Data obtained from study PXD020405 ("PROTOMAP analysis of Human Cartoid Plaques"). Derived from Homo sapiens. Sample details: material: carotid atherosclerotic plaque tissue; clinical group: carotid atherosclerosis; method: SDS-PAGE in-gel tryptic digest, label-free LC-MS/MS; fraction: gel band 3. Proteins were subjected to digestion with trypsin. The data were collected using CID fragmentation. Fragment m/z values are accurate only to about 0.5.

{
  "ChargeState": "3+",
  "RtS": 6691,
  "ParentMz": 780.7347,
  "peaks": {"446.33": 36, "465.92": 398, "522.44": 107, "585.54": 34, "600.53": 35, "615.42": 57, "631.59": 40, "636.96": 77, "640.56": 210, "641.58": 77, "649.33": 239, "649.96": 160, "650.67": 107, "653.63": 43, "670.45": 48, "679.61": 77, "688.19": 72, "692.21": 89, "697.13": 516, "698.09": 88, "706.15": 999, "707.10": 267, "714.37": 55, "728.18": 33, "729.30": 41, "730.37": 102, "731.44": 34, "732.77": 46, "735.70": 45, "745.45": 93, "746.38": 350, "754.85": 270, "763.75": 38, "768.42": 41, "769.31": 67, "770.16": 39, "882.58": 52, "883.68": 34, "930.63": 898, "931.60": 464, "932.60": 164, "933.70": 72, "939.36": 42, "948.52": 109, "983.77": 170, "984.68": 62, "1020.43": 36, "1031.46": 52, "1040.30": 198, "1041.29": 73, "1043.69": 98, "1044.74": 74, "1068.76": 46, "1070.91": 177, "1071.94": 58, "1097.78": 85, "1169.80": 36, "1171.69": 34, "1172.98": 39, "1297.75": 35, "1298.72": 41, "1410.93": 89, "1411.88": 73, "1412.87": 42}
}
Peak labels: 446.33 is y4, 930.63 is y8, 465.92 is y8^2, 1043.69 is y9 +L, 522.44 is y9^2, 1171.69 is y10 +Q, 636.96 is y11^2 +T, 730.37 is y12^2 +W, 1070.91 is y18^2, 882.58 is b8, 1068.76 is b9 +W, 1169.80 is b10 +T, 585.54 is b10^2, 1297.75 is b11 +Q, 649.33 is b11^2, 1410.93 is b12 +L, 706.15 is b12^2, 754.85 is b13^2 +P, 983.77 is b17^2, 1040.30 is b18^2 +I, 1097.78 is b19^2 +D, 640.56 is b11-H2O^2, 697.13 is b12-H2O^2, 745.45 is b13-H2O^2, 883.68 is b8 iso1, 931.60 is y8 iso1, 1044.74 is y9 iso1, 1411.88 is b12 iso1
Peptide call: SITC(+71.04)IHGVWTQLPQC(+57.02)VAIDK (70%)
Neutral mass: 2339.182 Da